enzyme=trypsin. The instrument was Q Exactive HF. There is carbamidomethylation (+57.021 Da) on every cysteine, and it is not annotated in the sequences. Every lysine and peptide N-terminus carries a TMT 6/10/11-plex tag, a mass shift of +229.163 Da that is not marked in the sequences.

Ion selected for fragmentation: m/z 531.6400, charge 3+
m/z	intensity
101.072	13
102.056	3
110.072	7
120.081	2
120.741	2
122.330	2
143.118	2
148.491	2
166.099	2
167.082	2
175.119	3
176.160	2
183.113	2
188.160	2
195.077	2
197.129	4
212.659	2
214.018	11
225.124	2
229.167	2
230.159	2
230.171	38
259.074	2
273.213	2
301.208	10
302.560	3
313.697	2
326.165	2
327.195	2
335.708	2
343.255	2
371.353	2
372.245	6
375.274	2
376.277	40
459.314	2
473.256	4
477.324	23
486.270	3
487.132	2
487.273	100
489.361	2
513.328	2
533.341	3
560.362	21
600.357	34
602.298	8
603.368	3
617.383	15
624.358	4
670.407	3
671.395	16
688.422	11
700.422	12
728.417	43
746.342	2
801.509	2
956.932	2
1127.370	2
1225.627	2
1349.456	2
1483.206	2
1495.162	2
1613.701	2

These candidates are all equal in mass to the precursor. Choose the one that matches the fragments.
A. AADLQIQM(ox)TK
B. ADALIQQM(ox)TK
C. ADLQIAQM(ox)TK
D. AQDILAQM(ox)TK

(A)
How many b and y ions does each candidate match? 8 for A, 6 for B, 4 for C and 4 for D.

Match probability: 90%
Interpreted peaks: 101.072 = immonium Q, 230.159 = y2-H2O++, 230.171 = cleaved tag, 273.213 = a1, 301.208 = b1, 372.245 = b2, 376.277 = y1, 459.314 = y2-H2O, 477.324 = y2, 487.273 = b3, 560.362 = y3-CH4SO, 600.357 = b4, 624.358 = y3, 688.422 = y4-CH4SO, 700.422 = a5, 728.417 = b5, 801.509 = y5-CH4SO